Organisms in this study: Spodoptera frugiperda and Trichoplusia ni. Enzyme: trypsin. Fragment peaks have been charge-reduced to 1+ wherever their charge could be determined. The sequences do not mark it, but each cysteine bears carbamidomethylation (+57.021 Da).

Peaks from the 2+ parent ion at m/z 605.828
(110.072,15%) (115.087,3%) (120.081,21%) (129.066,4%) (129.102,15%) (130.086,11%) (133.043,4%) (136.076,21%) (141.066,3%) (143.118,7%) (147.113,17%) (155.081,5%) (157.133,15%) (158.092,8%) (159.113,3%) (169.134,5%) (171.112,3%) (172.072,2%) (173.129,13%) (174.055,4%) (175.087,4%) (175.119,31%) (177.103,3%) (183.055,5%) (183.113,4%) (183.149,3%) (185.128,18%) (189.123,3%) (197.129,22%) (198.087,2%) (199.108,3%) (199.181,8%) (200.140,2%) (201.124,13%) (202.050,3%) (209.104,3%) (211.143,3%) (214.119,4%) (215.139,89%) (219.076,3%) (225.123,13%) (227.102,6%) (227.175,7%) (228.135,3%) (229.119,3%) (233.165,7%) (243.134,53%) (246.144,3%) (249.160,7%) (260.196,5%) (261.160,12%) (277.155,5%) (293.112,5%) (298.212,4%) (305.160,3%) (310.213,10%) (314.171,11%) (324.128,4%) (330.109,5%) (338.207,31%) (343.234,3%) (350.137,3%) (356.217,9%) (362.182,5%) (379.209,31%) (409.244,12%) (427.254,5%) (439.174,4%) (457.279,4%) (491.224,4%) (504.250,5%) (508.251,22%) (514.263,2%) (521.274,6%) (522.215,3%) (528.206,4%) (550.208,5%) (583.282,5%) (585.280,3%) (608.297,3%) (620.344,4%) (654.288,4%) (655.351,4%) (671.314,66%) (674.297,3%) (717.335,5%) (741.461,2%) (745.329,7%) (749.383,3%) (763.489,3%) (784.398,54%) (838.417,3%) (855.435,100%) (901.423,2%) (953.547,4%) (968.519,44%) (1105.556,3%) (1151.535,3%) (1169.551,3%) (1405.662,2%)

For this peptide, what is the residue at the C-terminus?
Arginine, R.

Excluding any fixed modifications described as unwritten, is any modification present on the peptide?
Nope.

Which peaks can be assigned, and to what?
175.119: y1
379.209: y3
508.251: y4
671.314: y5
784.398: y6
855.435: y7
968.519: y8
243.134: b2
356.217: b3
427.254: b4
158.092: y1-NH3
305.160: y2-NH3
362.182: y3-NH3
491.224: y4-NH3
654.288: y5-NH3
838.417: y7-NH3
225.123: b2-H2O
338.207: b3-H2O
409.244: b4-H2O
215.139: a2
157.133: int(IA-CO)
185.128: int(IA)
199.181: int(LI-CO)
227.175: int(LI)
249.160: int(LY-CO)
277.155: int(LY)
293.112: int(YE)
298.212: int(LIA)
350.137: int(YEG)
120.081: imm(F)
136.076: imm(Y)

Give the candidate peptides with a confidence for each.
ELIALYEGFR
Confidence: confident, 99%

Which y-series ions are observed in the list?
y1, y3, y4, y5, y6, y7 and y8.